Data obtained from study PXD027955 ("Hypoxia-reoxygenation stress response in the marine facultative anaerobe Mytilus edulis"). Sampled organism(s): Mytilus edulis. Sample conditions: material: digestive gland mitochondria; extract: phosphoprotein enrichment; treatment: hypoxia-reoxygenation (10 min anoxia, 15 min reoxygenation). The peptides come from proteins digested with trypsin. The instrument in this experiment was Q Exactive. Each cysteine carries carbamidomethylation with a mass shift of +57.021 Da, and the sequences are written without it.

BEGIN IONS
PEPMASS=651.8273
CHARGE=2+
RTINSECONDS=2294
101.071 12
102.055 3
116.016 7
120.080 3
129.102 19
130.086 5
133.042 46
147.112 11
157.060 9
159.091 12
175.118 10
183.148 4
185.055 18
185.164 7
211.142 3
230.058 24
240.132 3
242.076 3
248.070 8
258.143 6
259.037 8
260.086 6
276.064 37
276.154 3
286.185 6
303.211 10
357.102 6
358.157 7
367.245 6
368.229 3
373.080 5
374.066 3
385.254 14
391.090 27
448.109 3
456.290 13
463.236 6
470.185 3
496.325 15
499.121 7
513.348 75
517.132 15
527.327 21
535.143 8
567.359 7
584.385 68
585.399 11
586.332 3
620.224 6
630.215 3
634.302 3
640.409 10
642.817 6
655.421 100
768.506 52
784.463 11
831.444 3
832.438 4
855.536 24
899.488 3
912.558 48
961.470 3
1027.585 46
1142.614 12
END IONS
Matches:
* CDDGSLAAPIRK | 99%
Modified residues: only the fixed ones
Molecular formula: C53H91N17O19S
Monoisotopic mass: 1301.6398 Da
Error: +0.2 ppm
Share of listed intensity explained: 73%
Bonds covered: 10 of 11
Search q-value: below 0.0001
Observed mass: 1301.640 Da
Residues whose order the peaks leave open: P9-I10
Fragment ions: 147.112 is y1 | 303.211 is y2 | 513.348 is y4 | 584.385 is y5 | 655.421 is y6 | 768.506 is y7 | 855.536 is y8 | 912.558 is y9 | 1027.585 is y10 | 1142.614 is y11 | 276.064 is b2 | 391.090 is b3 | 448.109 is b4 | 535.143 is b5 | 129.102 is y1-18 | 130.086 is y1-17 | 286.185 is y2-17 | 496.325 is y4-17 | 567.359 is y5-17 | 373.080 is b3-18 | 517.132 is b5-18 | 630.215 is b6-18 | 133.042 is a1 | 248.070 is a2 | 642.817 is prec-18^2 | 183.148 is PI-28 internal | 211.142 is PI internal | 240.132 is AAP internal | 242.076 is DGS-18 internal | 258.143 is GSL internal | 260.086 is DGS internal | 367.245 is PIR internal